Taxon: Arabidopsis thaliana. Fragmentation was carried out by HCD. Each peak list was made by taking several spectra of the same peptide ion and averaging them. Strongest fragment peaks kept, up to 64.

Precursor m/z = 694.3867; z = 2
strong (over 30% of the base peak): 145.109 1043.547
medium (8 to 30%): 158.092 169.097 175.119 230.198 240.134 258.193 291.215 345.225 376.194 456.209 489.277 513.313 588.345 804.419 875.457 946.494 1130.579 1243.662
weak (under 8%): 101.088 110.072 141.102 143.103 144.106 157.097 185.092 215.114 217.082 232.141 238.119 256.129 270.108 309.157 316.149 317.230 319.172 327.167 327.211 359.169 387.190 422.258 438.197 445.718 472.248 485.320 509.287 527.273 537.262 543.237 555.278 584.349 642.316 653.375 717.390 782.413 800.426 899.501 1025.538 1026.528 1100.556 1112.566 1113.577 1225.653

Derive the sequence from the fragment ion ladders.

A precursor at m/z 694.3867 with charge 2+ means a neutral mass of 1386.759 Da.

y ladder, read from the C-terminal end, beginning with water plus a proton (19.018):
y1 175.119: +156.101 = R
y2 232.141: +57.022 = G
y3 319.172: +87.031 = S
y4 376.194: +57.022 = G
y5 489.277: +113.083 = L/I
y6 588.345: +99.068 = V
y7 717.390: +129.045 = E
y8 804.419: +87.029 = S
y9 875.457: +71.038 = A
y10 946.494: +71.037 = A
y11 1043.547: +97.053 = P
y12 1130.579: +87.032 = S
The gap from the last y ion to the whole peptide (MH+) is 257.19, which corresponds to L/I with the terminal +144.10

b ions read from the N-terminal end; the starting point is a proton (1.007):
b1 258.193: +257.186 = L/I with the terminal +144.10
b2 345.225: +87.032 = S
b4 513.313: +168.088 = a gap (could be A + P, in either order)
b5 584.349: +71.036 = A
b7 800.426: +216.077 = a gap (could be C + L/I, or D + T, or E + S, in either order)
b8 899.501: +99.075 = V

It matches [iTRAQ4plex]-LSPAASEVLGSGR, which is 1386.759 Da by calculation. The masses do not tell L from I, so that choice is not read from the ladders.

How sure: very high
Fragment annotation: [(141.102, "internal-PA-CO"), (145.109, "tag ion"), (157.097, "internal-SP-CO"), (158.092, "y1-NH3"), (169.097, "internal-PA"), (175.119, "y1"), (185.092, "internal-SP"), (215.114, "y2-NH3"), (217.082, "internal-SE"), (230.198, "a1"), (232.141, "y2"), (238.119, "internal-SPA-H2O"), (240.134, "internal-PAA"), (256.129, "internal-SPA"), (258.193, "b1"), (316.149, "internal-SEV"), (317.230, "a2"), (319.172, "y3"), (327.167, "internal-SPAA"), (327.211, "b2-H2O"), (345.225, "b2"), (359.169, "y4-NH3"), (376.194, "y4"), (387.190, "internal-ASEV"), (456.209, "internal-PAASE"), (472.248, "y5-NH3"), (485.320, "a4"), (489.277, "y5"), (513.313, "b4"), (555.278, "internal-PAASEV"), (584.349, "b5"), (588.345, "y6"), (653.375, "b6-H2O"), (717.390, "y7"), (782.413, "b7-H2O"), (800.426, "b7"), (804.419, "y8"), (875.457, "y9"), (899.501, "b8"), (946.494, "y10"), (1025.538, "y11-H2O"), (1026.528, "y11-NH3"), (1043.547, "y11"), (1112.566, "y12-H2O"), (1113.577, "y12-H2O 13C"), (1130.579, "y12")]